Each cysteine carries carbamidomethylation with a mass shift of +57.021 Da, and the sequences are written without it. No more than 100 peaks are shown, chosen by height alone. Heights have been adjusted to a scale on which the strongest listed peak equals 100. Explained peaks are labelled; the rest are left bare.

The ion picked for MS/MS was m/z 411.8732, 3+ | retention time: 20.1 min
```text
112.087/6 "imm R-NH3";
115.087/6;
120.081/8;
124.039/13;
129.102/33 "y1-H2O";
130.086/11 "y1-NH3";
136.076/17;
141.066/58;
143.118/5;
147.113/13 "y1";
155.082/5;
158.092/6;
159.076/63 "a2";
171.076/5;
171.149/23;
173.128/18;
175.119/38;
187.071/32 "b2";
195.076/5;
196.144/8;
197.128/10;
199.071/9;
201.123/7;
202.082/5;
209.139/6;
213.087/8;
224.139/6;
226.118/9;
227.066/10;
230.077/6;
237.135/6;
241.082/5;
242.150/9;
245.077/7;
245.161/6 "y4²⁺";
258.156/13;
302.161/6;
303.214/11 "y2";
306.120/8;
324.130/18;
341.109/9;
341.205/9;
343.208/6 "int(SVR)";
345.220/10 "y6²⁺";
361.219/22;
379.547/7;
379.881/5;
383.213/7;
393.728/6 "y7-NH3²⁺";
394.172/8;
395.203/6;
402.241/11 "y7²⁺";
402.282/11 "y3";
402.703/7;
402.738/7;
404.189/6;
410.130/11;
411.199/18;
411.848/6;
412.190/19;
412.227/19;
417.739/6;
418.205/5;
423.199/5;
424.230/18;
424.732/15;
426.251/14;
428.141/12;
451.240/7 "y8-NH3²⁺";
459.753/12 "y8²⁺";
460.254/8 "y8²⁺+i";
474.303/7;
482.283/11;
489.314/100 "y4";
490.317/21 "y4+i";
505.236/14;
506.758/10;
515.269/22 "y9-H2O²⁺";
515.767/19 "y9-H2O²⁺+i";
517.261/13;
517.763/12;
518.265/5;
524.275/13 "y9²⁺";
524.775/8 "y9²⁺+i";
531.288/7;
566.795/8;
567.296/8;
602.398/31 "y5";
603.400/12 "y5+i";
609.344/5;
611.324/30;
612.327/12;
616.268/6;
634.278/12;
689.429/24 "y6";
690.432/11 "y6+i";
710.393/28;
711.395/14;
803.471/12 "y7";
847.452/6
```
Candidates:
* GEEDNSLSVRK | near certain
Elemental formula: C49H84N16O21
Calculated mass: 1232.5997 Da
Bond coverage: 9 of 10
Taxon: Homo sapiens
Measured neutral mass: 1232.598 Da
Stretches of unproven order: G1-E2

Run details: The sample was prepared from Homo sapiens. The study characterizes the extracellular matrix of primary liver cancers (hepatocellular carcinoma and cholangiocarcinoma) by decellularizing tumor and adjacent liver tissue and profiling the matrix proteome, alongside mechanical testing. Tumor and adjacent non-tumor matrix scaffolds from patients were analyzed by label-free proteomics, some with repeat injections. Digestion protease: trypsin. Spectra from Orbitrap Fusion Lumos, fragmentation method HCD.